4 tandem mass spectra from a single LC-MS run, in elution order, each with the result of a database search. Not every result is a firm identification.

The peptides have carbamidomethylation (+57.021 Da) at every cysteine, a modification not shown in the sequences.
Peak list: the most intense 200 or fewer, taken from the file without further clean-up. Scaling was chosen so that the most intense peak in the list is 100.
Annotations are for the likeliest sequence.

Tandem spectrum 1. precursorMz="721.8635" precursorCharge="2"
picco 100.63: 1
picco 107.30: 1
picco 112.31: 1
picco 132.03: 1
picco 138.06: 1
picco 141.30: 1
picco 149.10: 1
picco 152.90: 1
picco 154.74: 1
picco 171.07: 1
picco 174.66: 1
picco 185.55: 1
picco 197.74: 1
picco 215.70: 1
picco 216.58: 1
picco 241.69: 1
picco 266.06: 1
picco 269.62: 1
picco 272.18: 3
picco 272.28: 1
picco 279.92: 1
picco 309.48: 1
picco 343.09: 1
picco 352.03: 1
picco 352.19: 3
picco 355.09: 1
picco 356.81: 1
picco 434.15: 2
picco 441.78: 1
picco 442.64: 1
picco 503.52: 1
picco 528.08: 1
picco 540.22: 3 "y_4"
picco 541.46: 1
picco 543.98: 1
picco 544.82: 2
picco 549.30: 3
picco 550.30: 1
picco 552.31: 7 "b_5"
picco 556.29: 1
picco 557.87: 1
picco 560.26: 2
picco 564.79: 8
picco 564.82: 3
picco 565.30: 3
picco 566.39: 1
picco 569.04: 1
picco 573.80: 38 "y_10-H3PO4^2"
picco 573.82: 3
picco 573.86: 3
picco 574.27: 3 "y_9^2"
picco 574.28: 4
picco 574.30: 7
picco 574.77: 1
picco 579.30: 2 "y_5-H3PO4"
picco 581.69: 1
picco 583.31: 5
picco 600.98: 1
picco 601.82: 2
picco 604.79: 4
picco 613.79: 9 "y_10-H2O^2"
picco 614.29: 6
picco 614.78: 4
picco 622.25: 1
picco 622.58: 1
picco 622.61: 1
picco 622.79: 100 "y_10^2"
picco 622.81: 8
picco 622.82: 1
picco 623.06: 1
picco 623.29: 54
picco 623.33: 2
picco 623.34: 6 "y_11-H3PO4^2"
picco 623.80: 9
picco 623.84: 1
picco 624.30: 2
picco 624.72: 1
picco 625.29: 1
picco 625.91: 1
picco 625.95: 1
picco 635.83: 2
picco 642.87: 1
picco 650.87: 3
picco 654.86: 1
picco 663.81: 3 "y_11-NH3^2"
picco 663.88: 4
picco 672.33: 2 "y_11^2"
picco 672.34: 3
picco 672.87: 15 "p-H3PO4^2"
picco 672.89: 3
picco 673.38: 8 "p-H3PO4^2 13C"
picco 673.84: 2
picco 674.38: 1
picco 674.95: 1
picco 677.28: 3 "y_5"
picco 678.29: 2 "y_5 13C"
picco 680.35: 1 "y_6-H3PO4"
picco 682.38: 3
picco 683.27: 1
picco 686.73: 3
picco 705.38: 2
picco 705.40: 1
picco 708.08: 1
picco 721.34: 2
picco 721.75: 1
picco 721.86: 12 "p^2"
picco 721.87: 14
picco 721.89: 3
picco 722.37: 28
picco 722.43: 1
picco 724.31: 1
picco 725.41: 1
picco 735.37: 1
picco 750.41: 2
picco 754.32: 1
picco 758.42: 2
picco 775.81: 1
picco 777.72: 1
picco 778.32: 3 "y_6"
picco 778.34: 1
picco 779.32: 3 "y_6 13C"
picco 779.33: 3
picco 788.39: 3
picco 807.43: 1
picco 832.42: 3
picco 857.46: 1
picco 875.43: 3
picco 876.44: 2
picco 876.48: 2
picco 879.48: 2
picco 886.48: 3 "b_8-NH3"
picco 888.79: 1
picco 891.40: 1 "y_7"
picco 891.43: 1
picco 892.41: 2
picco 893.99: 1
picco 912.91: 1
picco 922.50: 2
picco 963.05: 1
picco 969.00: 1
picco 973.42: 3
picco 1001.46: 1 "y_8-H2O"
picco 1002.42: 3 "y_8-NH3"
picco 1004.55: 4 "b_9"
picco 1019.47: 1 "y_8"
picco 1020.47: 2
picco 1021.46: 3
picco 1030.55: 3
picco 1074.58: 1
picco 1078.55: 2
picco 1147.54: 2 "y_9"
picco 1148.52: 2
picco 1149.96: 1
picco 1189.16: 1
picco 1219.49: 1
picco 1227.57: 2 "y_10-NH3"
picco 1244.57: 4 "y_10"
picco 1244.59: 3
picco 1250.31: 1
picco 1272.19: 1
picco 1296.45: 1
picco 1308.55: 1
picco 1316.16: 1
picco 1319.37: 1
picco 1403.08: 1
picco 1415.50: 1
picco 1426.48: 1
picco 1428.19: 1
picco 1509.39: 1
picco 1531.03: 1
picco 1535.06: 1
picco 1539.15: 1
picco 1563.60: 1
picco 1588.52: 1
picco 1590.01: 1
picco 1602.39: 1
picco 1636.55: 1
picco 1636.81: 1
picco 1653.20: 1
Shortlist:
1) VVPQQITHTS(ph)PR - strong
Precursor error: +3.2 ppm | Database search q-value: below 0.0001 | From protein: Histone deacetylase complex subunit SAP130 (SAP130, Q9H0E3)

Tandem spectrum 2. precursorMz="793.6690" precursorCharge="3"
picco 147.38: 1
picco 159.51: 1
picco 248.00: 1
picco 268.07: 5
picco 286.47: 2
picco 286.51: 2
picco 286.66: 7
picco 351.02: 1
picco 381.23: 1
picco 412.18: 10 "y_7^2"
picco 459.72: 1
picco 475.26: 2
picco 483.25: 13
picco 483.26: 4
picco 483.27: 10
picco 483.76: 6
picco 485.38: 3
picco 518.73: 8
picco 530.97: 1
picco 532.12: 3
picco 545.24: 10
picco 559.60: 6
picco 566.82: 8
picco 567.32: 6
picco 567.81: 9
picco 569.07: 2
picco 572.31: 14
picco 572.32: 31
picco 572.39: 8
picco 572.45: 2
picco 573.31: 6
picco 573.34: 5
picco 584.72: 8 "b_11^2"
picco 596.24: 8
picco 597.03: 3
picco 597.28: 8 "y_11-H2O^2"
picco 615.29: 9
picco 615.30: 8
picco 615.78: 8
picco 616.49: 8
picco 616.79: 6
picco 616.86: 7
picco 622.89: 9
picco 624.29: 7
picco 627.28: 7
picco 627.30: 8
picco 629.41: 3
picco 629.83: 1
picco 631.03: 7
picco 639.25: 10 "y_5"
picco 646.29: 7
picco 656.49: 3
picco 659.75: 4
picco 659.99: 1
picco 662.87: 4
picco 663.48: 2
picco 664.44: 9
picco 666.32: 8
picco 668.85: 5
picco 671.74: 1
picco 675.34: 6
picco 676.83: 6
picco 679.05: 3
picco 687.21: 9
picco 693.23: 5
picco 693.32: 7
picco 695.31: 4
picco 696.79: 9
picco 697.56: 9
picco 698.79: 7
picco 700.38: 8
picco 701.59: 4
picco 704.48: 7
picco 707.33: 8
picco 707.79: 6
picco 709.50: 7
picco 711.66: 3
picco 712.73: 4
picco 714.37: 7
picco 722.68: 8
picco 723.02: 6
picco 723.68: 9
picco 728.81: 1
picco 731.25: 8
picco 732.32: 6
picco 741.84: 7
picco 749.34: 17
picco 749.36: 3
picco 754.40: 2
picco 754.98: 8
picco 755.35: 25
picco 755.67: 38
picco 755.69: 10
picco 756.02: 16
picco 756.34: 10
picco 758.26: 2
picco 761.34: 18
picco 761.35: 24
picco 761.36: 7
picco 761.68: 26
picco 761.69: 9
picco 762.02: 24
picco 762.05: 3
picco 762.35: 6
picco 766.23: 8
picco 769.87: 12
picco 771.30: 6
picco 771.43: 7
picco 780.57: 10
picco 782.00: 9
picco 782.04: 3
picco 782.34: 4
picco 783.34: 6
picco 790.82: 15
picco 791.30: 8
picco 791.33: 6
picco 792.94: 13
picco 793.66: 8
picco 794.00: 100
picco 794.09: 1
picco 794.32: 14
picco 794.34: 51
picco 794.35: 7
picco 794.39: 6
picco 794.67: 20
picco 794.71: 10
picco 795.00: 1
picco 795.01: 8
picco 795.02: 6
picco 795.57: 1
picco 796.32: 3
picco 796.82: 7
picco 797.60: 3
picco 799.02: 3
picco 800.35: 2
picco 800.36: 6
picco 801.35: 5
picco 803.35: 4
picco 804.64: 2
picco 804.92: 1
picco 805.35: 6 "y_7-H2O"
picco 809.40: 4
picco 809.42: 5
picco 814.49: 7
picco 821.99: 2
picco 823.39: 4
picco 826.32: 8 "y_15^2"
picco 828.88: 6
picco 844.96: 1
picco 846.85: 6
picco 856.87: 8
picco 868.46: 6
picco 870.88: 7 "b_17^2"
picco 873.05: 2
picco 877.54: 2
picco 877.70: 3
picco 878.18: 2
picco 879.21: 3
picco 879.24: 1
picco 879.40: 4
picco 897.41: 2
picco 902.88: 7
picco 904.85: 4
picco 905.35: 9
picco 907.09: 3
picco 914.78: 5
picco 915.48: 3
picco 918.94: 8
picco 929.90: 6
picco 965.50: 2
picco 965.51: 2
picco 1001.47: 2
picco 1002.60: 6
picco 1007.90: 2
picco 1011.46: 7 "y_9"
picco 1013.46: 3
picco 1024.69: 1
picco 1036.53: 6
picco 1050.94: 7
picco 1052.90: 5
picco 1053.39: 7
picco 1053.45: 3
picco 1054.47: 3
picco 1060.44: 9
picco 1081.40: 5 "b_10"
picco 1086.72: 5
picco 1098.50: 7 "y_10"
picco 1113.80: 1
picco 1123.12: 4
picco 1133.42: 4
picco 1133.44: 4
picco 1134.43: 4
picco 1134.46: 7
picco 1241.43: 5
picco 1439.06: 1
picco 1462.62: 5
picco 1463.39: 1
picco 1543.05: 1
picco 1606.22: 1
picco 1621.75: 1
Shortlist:
1) AEEGGRQS(ph)GESLSSTALGT(ph)PER - weak
2) AEEGGRQSGES(ph)LSSTALGT(ph)PER - very weak
3) AEEGGRQS(ph)GESLSS(ph)TALGTPER - very weak
4) AEEGGRQS(ph)GESLSST(ph)ALGTPER - very weak

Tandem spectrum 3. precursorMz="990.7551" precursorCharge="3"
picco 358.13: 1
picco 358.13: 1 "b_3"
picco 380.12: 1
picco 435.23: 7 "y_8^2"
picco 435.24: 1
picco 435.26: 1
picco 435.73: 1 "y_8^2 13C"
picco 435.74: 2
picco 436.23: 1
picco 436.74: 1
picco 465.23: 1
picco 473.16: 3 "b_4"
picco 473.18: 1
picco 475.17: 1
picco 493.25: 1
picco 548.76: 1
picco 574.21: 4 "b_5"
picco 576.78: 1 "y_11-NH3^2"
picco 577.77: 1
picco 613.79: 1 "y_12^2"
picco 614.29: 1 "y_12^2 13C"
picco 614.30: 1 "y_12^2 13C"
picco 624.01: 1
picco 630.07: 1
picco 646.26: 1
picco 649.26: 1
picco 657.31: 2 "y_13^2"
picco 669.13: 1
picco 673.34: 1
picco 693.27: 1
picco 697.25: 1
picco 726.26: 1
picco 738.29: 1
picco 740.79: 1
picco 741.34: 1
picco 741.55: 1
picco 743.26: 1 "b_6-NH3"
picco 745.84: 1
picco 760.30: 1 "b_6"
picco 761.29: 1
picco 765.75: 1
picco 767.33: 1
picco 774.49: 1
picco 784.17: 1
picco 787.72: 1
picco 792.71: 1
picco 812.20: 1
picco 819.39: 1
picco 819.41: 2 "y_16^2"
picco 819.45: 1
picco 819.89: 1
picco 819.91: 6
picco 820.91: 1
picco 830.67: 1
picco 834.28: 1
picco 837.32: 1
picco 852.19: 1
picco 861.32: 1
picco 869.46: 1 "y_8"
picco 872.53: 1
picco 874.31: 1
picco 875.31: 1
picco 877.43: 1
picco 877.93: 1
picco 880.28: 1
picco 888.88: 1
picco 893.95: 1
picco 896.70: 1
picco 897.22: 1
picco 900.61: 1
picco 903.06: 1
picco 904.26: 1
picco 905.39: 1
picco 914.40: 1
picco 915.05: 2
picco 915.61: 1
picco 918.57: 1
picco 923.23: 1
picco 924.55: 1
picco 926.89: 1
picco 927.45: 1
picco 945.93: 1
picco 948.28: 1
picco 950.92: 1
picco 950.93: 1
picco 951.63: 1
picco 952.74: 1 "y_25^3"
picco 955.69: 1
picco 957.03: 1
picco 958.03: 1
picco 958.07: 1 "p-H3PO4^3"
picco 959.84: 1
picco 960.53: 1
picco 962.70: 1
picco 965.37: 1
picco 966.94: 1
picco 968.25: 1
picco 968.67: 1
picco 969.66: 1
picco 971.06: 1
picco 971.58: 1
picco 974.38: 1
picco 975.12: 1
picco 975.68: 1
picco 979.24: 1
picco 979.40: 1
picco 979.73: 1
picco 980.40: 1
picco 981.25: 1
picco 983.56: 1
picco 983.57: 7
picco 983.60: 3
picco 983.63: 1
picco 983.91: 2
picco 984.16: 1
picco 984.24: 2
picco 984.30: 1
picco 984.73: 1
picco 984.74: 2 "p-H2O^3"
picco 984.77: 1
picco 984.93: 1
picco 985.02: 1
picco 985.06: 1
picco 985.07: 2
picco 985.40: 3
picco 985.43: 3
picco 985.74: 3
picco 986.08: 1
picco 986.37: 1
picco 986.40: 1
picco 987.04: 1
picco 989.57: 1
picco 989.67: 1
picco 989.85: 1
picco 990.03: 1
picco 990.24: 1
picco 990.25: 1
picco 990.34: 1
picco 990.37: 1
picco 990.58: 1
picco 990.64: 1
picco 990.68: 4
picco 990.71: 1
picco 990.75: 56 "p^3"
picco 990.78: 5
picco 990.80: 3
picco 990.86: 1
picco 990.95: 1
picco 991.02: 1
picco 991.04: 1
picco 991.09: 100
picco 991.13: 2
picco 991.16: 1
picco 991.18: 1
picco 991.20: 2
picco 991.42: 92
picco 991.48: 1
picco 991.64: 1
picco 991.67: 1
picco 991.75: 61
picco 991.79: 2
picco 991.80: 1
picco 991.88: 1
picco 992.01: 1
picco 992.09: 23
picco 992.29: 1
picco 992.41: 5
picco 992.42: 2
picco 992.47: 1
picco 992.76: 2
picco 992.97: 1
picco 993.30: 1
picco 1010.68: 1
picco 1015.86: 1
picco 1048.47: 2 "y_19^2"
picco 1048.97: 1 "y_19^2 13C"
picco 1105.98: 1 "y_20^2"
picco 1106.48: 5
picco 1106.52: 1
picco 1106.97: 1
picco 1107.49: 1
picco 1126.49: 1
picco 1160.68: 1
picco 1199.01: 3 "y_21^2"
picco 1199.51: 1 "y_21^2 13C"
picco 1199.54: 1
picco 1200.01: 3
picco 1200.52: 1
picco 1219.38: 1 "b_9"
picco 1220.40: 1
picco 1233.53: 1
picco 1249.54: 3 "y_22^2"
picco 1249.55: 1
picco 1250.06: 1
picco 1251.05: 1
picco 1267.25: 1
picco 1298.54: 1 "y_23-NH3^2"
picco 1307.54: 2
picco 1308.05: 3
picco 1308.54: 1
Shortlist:
1) NDQDTWDY(ph)TNPNLSGQGDPGSNPNKR - strong
2) NDQDTWDYT(ph)NPNLSGQGDPGSNPNKR - very weak
Precursor error: +7.4 ppm | From protein: Heterogeneous nuclear ribonucleoprotein L (HNRNPL, P14866)

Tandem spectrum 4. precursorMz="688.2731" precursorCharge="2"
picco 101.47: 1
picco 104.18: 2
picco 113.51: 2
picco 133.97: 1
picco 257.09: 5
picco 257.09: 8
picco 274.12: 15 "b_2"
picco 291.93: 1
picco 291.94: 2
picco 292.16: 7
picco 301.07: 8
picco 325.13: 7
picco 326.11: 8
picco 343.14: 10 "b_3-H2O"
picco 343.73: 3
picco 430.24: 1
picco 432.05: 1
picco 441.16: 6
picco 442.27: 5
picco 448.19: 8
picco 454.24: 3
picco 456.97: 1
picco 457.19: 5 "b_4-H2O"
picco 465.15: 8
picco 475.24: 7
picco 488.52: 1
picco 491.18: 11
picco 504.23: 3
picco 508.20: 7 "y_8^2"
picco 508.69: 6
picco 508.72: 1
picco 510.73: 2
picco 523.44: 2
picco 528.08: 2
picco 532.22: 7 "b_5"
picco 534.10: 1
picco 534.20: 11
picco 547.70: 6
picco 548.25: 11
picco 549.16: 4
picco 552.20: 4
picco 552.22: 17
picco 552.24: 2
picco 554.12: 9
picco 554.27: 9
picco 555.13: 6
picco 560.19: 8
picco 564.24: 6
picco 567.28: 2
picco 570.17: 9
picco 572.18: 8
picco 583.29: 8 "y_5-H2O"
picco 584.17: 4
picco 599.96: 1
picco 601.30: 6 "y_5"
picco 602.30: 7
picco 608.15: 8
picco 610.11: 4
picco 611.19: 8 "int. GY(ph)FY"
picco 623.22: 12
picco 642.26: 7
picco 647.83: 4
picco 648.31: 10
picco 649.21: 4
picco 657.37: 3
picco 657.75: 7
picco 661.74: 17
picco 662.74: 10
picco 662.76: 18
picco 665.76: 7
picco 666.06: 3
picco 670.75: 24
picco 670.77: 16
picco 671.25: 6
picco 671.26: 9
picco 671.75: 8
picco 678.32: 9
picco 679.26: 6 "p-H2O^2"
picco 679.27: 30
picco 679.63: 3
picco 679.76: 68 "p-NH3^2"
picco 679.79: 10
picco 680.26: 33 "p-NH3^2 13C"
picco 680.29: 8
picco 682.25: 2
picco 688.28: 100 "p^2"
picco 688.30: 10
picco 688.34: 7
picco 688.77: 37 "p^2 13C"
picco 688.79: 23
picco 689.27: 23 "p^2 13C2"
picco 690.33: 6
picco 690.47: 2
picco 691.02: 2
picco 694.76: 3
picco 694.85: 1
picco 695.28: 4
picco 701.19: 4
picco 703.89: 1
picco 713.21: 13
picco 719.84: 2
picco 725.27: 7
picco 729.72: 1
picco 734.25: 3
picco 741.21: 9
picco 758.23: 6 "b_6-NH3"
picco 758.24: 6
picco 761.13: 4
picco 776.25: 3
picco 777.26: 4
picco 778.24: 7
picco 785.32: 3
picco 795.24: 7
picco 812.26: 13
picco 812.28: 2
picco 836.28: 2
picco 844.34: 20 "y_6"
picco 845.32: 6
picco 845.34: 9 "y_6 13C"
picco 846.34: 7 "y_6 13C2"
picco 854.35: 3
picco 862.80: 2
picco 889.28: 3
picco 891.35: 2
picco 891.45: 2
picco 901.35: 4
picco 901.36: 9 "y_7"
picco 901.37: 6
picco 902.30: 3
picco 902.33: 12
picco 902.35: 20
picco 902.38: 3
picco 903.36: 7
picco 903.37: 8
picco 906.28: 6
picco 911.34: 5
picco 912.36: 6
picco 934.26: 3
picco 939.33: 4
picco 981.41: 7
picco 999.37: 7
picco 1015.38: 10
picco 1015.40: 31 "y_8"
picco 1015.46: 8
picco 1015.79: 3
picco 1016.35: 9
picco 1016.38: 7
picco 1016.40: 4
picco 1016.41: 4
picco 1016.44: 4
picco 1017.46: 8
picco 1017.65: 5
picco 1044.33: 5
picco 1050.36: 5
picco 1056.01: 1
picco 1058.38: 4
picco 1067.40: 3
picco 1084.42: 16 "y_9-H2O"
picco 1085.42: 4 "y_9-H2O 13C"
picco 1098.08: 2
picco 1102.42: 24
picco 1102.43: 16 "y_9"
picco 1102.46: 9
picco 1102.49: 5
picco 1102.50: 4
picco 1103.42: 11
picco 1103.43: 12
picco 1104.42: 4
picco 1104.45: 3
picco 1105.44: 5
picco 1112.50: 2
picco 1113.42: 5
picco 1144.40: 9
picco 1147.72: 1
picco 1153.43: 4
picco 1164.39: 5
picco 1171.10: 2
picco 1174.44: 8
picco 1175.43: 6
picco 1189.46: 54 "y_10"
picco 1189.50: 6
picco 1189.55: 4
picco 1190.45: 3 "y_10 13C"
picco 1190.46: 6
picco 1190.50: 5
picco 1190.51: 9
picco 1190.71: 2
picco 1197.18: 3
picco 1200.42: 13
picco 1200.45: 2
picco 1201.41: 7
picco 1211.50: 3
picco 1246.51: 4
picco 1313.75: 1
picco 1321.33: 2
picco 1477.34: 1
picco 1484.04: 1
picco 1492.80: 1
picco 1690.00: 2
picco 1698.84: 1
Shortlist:
1) WSSNGY(ph)FYSGK - moderate
2) WSSNGYFY(ph)SGK - very weak
From protein: TP53-binding protein 1 (TP53BP1, Q12888)

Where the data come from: Sampled organism(s): Homo sapiens. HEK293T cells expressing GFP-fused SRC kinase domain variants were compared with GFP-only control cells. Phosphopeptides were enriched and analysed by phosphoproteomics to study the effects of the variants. Sample details: strain: HEK293T; material: cell lysate; extract: TiO2 phosphopeptide enrichment. Protease: trypsin.